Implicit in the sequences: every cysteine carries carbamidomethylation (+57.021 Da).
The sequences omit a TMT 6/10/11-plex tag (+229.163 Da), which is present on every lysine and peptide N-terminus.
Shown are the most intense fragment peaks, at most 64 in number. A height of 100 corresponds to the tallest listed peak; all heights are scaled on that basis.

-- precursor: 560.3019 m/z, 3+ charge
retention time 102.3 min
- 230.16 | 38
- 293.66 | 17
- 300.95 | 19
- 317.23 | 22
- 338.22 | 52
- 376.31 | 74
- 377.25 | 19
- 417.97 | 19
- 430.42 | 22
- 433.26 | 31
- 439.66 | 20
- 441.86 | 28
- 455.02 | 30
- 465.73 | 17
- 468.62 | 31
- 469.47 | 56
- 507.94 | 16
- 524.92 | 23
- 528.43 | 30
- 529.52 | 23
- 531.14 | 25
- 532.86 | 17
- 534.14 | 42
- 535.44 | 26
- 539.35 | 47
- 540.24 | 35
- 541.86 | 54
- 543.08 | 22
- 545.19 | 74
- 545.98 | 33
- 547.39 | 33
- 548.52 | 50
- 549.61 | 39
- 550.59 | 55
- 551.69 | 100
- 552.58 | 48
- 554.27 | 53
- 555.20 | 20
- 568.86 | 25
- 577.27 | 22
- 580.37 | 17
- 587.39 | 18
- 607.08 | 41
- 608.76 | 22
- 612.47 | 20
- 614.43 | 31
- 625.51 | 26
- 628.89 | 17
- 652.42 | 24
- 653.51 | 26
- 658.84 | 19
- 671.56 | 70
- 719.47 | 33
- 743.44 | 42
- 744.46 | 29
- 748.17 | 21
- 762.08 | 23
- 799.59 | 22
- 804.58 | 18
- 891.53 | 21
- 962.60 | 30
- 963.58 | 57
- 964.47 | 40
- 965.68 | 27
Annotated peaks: 338.22 y2; 469.47 y7^2; 550.59 b7^2; 580.37 y4; 607.08 b8^2; 614.43 b3; 671.56 b9^2; 743.44 y5; 799.59 b5
Candidate peptides:
1. VWVQGHYLEYR - 95%
Modifications: only the fixed ones
Share of listed intensity explained: 18%
Bond coverage: 7 of 10
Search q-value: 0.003
Species: Homo sapiens
Observed mass: 1677.884 Da
Order not shown by the fragments: V1-V3, Y10-R11

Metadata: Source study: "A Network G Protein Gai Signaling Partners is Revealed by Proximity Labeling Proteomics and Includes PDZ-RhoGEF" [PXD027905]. Taxonomy: Homo sapiens. Protease for the digest: trypsin. How were the spectra acquired? On Orbitrap Fusion, using CID. Expect fragment mass errors of up to 0.5 m/z.